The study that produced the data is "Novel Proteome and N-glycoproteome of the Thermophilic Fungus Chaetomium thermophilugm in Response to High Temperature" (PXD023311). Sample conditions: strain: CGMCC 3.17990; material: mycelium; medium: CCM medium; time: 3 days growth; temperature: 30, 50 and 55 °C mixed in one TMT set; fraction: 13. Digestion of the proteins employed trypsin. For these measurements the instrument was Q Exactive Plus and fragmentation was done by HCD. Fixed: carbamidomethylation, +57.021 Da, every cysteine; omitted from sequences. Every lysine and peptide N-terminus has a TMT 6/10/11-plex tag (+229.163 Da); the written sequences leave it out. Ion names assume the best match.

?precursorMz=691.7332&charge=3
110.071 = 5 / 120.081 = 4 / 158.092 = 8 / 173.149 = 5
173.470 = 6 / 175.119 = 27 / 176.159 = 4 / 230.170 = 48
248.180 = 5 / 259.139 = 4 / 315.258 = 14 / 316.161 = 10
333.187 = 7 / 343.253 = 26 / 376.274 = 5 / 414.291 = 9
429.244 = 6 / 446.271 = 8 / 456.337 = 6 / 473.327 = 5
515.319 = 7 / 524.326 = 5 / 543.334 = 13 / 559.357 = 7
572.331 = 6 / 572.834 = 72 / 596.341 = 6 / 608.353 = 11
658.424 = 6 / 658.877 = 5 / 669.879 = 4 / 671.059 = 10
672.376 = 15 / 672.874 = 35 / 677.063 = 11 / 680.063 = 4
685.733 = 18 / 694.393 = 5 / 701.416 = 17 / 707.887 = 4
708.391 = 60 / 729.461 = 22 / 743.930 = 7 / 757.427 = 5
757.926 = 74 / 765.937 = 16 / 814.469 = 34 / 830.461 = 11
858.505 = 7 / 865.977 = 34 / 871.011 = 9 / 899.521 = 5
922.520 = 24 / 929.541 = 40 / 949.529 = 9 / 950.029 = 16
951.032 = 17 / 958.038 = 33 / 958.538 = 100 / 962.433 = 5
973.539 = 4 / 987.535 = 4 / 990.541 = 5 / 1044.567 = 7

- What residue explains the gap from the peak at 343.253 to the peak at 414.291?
  Gap 71.038: alanine (A), residue mass 71.037.

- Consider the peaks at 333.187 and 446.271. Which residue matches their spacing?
  The separation is 113.084, consistent with leucine or isoleucine (L/I) at residue mass 113.084.

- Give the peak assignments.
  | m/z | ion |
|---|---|
| 175.119 | y1 |
| 333.187 | y3 |
| 446.271 | y4 |
| 559.357 | y5 |
| 658.424 | y6 |
| 729.461 | y7 |
| 858.505 | y8 |
| 929.541 | y9 |
| 1044.567 | y10 |
| 701.416 | y11^2 |
| 765.937 | y12^2 |
| 830.461 | y13^2 |
| 865.977 | y14^2 |
| 343.253 | b1 |
| 414.291 | b2 |
| 543.334 | b3 |
| 672.376 | b4 |
| 515.319 | b5^2 |
| 572.834 | b6^2 |
| 608.353 | b7^2 |
| 672.874 | b8^2 |
| 708.391 | b9^2 |
| 757.926 | b10^2 |
| 814.469 | b11^2 |
| 871.011 | b12^2 |
| 899.521 | b13^2 |
| 158.092 | y1-NH3 |
| 259.139 | y2-NH3 |
| 316.161 | y3-NH3 |
| 429.244 | y4-NH3 |
| 757.427 | y12-NH3^2 |
| 315.258 | a1 |
| 685.733 | precursor-H2O^3 |
| 230.170 | whole tag |

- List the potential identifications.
  LAEEKDAEAVILGTR
ID confidence: confident, 99%